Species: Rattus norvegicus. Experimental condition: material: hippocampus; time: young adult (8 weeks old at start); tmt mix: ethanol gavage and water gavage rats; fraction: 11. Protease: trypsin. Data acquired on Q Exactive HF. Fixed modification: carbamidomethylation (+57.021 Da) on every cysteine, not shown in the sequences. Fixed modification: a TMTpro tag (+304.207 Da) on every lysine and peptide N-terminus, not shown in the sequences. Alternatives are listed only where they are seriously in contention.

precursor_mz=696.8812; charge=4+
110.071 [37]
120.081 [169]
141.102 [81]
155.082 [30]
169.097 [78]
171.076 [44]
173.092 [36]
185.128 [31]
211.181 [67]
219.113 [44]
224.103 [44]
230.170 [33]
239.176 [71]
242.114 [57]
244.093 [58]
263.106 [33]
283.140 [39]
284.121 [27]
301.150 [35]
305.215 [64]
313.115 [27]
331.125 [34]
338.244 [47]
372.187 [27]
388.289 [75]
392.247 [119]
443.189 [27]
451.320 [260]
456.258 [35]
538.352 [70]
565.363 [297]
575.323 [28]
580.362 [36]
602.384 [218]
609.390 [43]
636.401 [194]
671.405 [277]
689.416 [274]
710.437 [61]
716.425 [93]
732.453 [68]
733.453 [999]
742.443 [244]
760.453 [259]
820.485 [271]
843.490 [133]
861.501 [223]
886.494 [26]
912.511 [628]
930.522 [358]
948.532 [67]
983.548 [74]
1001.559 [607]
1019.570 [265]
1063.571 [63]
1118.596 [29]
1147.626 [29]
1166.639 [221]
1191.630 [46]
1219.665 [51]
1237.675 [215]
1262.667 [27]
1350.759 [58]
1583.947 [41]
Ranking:
  SPLSATSAFAIATAGANESPANK (prob. 99%)
Mods: only the fixed ones
Formula: C109[13C]14H200N28[15N]4O40
Precursor mass error: +0.2 ppm
Backbone bonds with an ion: 18 of 22
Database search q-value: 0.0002
Protein: Ras-specific guanine nucleotide-releasing factor 1 (Rasgrf1, P28818)
Location: 869-891
Organism: Rattus norvegicus
Neutral mass: 2783.496 Da
Residues whose order the peaks leave open: P2-L3, A12-T13, G15-A16, N17-E18
Annotation: {"immonium F": 120.081, "internal PA-CO": 141.102, "internal AT-H2O": 155.082, "internal PA": 169.097, "internal AT": 173.092, "internal AI": 185.128, "internal AF": 219.113, "internal NE": 244.093, "internal PAN": 283.140, "internal ATAG": 301.150, "cleaved tag": 305.215, "internal NES-H2O": 313.115, "internal NES": 331.125, "b1": 392.247, "y1": 451.320, "y2": 565.363, "b3": 602.384, "y3": 636.401, "b4-H2O": 671.405, "b4": 689.416, "y4-NH3": 716.425, "a5": 732.453, "y4": 733.453, "b5-H2O": 742.443, "b5": 760.453, "y5": 820.485, "b6-H2O": 843.490, "b6": 861.501, "b7-H2O": 930.522, "b7": 948.532, "b8-H2O": 1001.559, "b8": 1019.570, "y7": 1063.571, "b9": 1166.639, "y9": 1191.630, "b10-H2O": 1219.665, "b10": 1237.675, "y10": 1262.667, "b11": 1350.759}